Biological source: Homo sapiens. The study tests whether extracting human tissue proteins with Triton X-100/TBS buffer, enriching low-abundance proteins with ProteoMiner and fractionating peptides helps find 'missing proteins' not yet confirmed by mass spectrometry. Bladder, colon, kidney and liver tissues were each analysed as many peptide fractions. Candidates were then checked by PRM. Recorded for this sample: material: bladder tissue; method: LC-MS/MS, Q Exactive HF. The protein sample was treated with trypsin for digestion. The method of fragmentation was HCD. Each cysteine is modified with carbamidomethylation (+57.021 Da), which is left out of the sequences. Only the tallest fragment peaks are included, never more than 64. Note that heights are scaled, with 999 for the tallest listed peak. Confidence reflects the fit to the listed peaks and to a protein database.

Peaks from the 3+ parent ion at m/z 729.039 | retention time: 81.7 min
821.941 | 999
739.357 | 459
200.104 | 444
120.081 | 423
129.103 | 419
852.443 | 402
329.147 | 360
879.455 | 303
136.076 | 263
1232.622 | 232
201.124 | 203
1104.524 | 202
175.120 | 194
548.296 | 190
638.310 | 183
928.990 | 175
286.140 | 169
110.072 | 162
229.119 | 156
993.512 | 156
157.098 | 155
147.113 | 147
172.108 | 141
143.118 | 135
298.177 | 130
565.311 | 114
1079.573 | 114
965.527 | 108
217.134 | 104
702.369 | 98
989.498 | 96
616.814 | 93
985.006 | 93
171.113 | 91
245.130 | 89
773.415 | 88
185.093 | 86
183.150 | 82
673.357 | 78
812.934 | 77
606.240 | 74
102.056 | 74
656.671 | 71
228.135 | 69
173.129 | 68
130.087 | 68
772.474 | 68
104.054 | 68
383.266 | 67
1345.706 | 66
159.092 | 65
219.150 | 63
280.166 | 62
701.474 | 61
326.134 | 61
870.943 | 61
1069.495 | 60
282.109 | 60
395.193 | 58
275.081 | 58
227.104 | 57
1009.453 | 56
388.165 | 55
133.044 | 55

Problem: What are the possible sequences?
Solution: [Carbamyl]-GVEVDPSLIKDTWHQVYR (high, 99%)

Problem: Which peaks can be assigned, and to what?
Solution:
ion	m/z
y1	175.120
y4	565.311
y5	702.369
y7	989.498
y8	1104.524
y9	1232.622
y9(2+)	616.814
y10	1345.706
y10(2+)	673.357
y12(2+)	773.415
y13(2+)	821.941
y14(2+)	879.455
y15(2+)	928.990
y16(2+)	993.512
b2	200.104
b3	329.147
y13-H2O(2+)	812.934
y14-NH3(2+)	870.943
y16-NH3(2+)	985.006
a2	172.108
int PS-CO	157.098
int SL-CO	173.129
int PS	185.093
int SL	201.124
int QV	228.135
int VE	229.119
int PSL-H2O	280.166
int PSL	298.177
Imm-E	102.056
Imm-H	110.072
Imm-Y	136.076
Imm-W	159.092

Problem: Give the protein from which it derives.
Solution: Dynamin-like GTPase OPA1, mitochondrial (OPA1, O60313), residues 825 to 842.

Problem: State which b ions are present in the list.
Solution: b2 and b3.